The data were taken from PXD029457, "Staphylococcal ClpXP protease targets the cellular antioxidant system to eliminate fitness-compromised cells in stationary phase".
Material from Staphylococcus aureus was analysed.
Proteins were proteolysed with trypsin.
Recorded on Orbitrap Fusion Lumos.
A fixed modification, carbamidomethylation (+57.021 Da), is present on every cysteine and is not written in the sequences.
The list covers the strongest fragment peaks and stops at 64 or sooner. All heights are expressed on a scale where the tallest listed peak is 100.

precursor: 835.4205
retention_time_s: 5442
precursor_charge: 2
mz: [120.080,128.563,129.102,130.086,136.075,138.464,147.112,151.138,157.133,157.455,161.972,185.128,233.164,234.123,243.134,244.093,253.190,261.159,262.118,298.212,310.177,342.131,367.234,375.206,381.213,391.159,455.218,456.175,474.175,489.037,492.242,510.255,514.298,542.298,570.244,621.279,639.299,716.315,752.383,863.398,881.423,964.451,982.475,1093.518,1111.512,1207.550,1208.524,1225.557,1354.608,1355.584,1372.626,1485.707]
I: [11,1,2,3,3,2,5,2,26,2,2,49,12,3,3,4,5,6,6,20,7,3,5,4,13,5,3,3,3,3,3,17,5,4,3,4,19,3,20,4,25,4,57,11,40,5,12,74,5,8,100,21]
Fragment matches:
y1+ 147.112
y2+ 310.177
y3+ 381.213
y4+ 510.255
y5+ 639.299
y6+ 752.383
y7+ 881.423
y8+ 982.475
y9+ 1111.512
y10+ 1225.557
y11+ 1372.626
y12+ 1485.707
b2+ 185.128
b3+ 298.212
y1-H2O+ 129.102
y1-NH3+ 130.086
y4-H2O+ 492.242
y10-H2O+ 1207.550
y10-NH3+ 1208.524
y11-H2O+ 1354.608
b5-NH3+ 542.298
a2+ 157.133
internal IF-CO 233.164
internal FN-CO 234.123
internal EL 243.134
internal NE 244.093
internal IF 261.159
internal FN 262.118
internal FNE 391.159
imm F 120.080
imm Y 136.075
Proposed peptide: ALIFNETELEEAYK
How sure: 0.99
Other contenders: n/a
Elemental formula: C76H116N16O26
Calculated mass: 1668.8247 Da
Explained intensity: 88%
Bonds covered: 12 of 13
Order taken from the database: A1-L2